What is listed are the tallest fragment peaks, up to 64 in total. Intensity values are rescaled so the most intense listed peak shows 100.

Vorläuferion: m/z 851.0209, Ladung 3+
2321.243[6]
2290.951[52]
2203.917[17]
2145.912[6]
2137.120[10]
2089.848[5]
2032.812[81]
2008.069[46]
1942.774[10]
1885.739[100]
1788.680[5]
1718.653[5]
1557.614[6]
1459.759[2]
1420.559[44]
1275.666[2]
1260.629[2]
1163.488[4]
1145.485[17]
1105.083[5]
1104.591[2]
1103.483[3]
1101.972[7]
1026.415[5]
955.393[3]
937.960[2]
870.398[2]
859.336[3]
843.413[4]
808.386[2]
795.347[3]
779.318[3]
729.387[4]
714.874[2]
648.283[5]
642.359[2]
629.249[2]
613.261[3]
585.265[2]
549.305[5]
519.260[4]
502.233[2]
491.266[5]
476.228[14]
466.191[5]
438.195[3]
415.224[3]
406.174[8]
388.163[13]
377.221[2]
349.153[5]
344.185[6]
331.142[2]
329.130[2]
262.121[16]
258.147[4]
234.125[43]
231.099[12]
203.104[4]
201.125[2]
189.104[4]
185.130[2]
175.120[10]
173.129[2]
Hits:
#1 [Carbamidomethyl]-GFSGIFPAC[Carbamidomethyl]HPC[Carbamidomethyl]HAC[Carbamidomethyl]FGDWDR [likely]
Measured neutral mass: 2550.041 Da
Labelled peaks: 175.120: y(1), 234.125: a(2), 258.147: int(SGI), 262.121: b(2), 329.130: int(PAC[Carbamidomethyl]), 331.142: b(3)-H2O, 349.153: b(3), 388.163: b(4)-H2O, 406.174: b(4), 466.191: int(PAC[Carbamidomethyl]H), 476.228: y(3), 491.266: a(5), 519.260: b(5), 648.283: y(5), 779.318: y(12)++, 795.347: y(6), 859.336: y(13)++, 955.393: y(7), 1026.415: y(8), 1101.972: y(18)++, 1145.485: y(19)++, 1163.488: y(9), 1420.559: y(11), 1557.614: y(12), 1788.680: y(14), 1885.739: y(15), 1942.774: b(17)-H2O, 2032.812: y(16), 2145.912: y(17)

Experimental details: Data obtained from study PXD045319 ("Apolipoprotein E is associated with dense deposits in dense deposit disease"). Origin (species): Homo sapiens. Recorded for this sample: material: laser-microdissected glomeruli (FFPE kidney biopsy); clinical group: C3 glomerulonephritis. Proteolysis was carried out with trypsin.